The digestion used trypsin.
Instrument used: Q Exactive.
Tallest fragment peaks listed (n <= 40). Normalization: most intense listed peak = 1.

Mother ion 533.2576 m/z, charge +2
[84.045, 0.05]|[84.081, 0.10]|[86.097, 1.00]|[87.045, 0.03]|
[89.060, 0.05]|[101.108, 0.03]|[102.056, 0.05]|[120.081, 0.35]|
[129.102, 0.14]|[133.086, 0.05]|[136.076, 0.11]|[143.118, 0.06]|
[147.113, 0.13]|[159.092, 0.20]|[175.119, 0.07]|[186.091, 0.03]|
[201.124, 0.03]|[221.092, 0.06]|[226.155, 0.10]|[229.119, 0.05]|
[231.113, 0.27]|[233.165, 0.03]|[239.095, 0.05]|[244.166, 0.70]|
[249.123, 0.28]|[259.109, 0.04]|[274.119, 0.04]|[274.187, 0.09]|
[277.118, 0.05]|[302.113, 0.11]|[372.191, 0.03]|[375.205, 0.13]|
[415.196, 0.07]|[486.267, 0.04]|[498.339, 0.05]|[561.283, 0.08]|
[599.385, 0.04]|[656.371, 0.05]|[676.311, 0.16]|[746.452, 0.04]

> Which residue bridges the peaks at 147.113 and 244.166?
Taking the difference yields 97.053, in agreement with proline (P), residue mass 97.053.

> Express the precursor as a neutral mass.
1064.501 Da, i.e. (m/z − 1.00728) × 2.

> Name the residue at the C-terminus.
K, lysine.

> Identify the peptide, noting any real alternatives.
{"EFIDWMPK": 0.99}

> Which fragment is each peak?
86.097: imm. L/I
244.166: y2
120.081: imm. F
249.123: a2
159.092: imm. W
676.311: y5
129.102: y1-H2O
147.113: y1
375.205: y3
302.113: int DW
226.155: y2-H2O
84.081: imm. K-NH3
561.283: y4
415.196: int IDW
229.119: int ID
84.045: imm. E-H2O
102.056: a1
277.118: b2
274.119: int DW-CO
259.109: b2-H2O
201.124: int ID-CO
101.108: imm. K
372.191: b3-H2O

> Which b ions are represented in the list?
b2.

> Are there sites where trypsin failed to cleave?
There are none.

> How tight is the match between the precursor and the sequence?
Calculated m/z 533.2573 implies an error of +0.5 ppm.